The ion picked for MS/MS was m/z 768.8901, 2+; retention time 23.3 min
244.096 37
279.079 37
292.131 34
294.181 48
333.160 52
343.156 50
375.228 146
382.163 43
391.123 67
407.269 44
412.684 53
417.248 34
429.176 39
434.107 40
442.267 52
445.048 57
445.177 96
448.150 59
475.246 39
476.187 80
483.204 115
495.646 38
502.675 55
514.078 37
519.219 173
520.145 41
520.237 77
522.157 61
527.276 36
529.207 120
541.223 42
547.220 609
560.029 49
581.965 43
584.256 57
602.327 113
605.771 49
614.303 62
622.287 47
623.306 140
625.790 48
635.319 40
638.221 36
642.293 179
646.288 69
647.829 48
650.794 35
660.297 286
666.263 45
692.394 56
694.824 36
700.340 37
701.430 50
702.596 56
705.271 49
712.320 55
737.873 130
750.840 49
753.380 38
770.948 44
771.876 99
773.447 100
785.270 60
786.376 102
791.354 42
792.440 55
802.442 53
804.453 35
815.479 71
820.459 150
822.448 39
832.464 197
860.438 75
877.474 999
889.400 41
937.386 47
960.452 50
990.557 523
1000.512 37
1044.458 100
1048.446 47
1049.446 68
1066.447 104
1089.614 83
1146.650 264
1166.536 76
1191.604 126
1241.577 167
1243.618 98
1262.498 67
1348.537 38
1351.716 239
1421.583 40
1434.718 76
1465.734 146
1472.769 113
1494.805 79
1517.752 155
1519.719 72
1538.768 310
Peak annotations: y2 +FK 294.181, y3 +L 407.269, y6 +DGL 692.394, y7 +Q 820.459, y8 +G 877.474, y9 +I 990.557, y10 +V 1089.614, y11 +G 1146.650, y14 +N(deam)GM(ox) 1465.734, b3 +AN(deam)G 244.096, b4 +M(ox) 391.123, b5 +G 448.150, b6 +V 547.220, b7 +I 660.297, b13 1243.618, y7-H2O 802.442, y8-NH3 860.438, b6-H2O 529.207, b7-H2O 642.293, a6 519.219
Rank 1: AN(deam)GM(ox)GVIGQDGLLFK
Reliability: 98%
Molecular formula: C67H109N17O22S; Mass error: +0.2 ppm; Matched intensity: 42%; Bonds covered: 10 of 14; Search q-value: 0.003; Protein: Exosome complex component RRP40 (EXOSC3, Q9NQT5); Residues: 187-201

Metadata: Species in the dataset: Caenorhabditis elegans and Homo sapiens. The sample: strain: Flp-In T-REx 293 (HEK293-derived). Cleavage enzyme: trypsin. The spectra were recorded on timsTOF Pro.